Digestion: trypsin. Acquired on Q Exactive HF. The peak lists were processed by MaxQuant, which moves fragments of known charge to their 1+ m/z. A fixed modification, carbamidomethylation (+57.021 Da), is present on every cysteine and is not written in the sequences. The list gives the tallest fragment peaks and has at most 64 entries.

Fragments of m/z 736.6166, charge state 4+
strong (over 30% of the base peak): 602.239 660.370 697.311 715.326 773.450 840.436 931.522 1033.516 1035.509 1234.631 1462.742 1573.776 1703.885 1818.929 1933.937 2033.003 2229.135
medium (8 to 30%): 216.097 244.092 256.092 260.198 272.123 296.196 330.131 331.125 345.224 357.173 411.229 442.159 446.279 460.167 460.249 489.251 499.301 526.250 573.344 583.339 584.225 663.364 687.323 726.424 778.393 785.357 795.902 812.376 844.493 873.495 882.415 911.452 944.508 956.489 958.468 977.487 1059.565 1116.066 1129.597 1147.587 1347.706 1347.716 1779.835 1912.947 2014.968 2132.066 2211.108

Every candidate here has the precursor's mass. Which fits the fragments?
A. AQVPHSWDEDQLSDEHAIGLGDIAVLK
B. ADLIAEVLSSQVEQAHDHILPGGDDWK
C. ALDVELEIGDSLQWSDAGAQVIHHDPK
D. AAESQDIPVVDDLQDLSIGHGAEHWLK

AAESQDIPVVDDLQDLSIGHGAEHWLK, labeled D. Matching b and y ions: 2 for A, 0 for B, 0 for C and 22 for D.

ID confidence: near certain
Assignments:
216.097 internal SQ
244.092 internal QD
260.198 y2
272.123 b3
296.196 internal PVV
330.131 internal VDD
331.125 internal SQD
446.279 y3
460.167 internal ESQD
489.251 y8++
526.250 internal PVVDD
583.339 y4
584.225 b6-H2O
602.239 b6
697.311 b7-H2O
715.326 b7
795.902 y14++
812.376 b8
840.436 y7
911.452 b9
958.468 y17-H2O++
977.487 y8
1129.597 y10-H2O
1147.587 y10
1234.631 y11
1347.716 y12
1462.742 y13
1573.776 y14-NH3
1703.885 y15
1779.835 b17-NH3
1818.929 y16
1933.937 y17
2014.968 y18-H2O
2033.003 y18
2132.066 y19
2211.108 y20-H2O
2229.135 y20